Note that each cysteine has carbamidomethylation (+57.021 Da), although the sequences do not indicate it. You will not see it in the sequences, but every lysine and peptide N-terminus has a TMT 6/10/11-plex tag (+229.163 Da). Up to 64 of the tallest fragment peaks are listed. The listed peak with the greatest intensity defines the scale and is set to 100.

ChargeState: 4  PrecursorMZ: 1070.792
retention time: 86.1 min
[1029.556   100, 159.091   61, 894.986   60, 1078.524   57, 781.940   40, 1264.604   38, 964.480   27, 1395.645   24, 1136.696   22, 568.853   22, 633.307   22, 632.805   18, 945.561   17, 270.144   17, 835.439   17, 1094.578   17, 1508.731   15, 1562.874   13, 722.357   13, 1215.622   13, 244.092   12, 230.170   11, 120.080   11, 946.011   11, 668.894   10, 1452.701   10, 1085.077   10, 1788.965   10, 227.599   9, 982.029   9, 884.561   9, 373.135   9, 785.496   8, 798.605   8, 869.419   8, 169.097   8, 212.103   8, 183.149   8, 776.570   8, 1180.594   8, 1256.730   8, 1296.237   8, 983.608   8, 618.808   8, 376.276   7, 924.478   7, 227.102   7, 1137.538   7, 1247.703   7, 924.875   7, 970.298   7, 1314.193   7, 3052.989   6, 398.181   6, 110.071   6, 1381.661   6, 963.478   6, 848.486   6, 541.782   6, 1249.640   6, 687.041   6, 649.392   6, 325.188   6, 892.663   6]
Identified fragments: 120.080 is imm. F, 159.091 is imm. W, 169.097 is internal PA, 227.102 is internal EP, 230.170 is intact tag, 244.092 is internal EN, 270.144 is internal PAT, 373.135 is internal NEE, 376.276 is y1+, 568.853 is y8++, 668.894 is y10++, 722.357 is b4+, 781.940 is y12++, 835.439 is b5+, 894.986 is y14++, 964.480 is b6+, 1029.556 is y17++, 1078.524 is b7+, 1085.077 is y18-H2O++, 1136.696 is y8+, 1215.622 is y20++, 1264.604 is b8+, 1395.645 is b9+, 1508.731 is b10+, 1562.874 is y12+, 1788.965 is y14+
Best match: DFETLENWMLQTLNEEPATPEPEAEPPRAPELK - 90%
Monoisotopic mass: 4279.1401 Da; Matched intensity: 66%; Protein match: Thioredoxin domain-containing protein 5 (Txndc5, Q91W90); Taxon: Mus musculus; Precursor neutral mass: 4279.139 Da; Order not fixed by the main ion series: D1-T4, Q11-L13, N14-E16, P17-T19, P20-E21, P22-E23, A24-E25, P26-L32

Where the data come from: The specimen is from Mus musculus. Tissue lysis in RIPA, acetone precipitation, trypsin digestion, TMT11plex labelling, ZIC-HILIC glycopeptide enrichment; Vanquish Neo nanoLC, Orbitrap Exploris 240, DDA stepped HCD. Recorded for this sample: strain: C57BL/6N; sex: male and female mixed in TMT set. The digest was prepared with trypsin. Recorded with HCD fragmentation (instrument: Orbitrap Exploris 240).